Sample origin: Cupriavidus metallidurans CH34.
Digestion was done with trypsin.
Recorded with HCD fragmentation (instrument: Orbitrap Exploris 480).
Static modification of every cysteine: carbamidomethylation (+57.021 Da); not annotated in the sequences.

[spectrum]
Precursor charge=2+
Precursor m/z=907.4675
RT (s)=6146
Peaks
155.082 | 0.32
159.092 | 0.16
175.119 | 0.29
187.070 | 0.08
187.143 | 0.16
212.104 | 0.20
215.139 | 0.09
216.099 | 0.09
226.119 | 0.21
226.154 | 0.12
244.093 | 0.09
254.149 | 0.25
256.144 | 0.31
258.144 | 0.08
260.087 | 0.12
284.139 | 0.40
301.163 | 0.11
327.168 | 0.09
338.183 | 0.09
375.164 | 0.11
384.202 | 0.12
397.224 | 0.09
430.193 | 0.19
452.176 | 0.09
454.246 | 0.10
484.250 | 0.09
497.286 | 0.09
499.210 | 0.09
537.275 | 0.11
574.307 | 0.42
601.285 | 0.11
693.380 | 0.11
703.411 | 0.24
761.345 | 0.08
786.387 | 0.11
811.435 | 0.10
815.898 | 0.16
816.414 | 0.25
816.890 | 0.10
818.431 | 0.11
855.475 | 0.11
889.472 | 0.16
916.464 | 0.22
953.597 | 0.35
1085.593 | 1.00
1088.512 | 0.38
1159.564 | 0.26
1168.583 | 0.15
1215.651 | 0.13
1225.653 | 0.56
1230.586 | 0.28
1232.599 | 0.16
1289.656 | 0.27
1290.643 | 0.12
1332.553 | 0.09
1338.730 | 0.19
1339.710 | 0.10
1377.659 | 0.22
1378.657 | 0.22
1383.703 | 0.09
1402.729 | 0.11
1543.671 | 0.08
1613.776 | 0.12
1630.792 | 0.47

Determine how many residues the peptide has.
The peptide is 17 residues long.

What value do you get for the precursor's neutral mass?
M = (m/z − 1.00728) × 2 = 1812.920 Da.

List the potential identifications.
* GAPWLGM(+15.99)PVADVSTLQR (99%)

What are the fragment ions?
159.092: Imm-W, 175.119: y1, 226.119: b3, 397.224: int PWL, 454.246: int PWLG, 703.411: y6, 786.387: y14-NH3^2, 818.431: y7, 889.472: y8, 1085.593: y10, 1225.653: y12-CH4SO, 1289.656: y12, 1338.730: y13-CH4SO, 1402.729: y13
Probably co-isolated: SGLSGDATATNIPGVFAAGDVQDHVYR (3+), giving 258.144: b3, 338.183: y2, 574.307: y4, 916.464: y7, 1088.512: y9, 1230.586: y11, 1377.659: y12, 1630.792: y15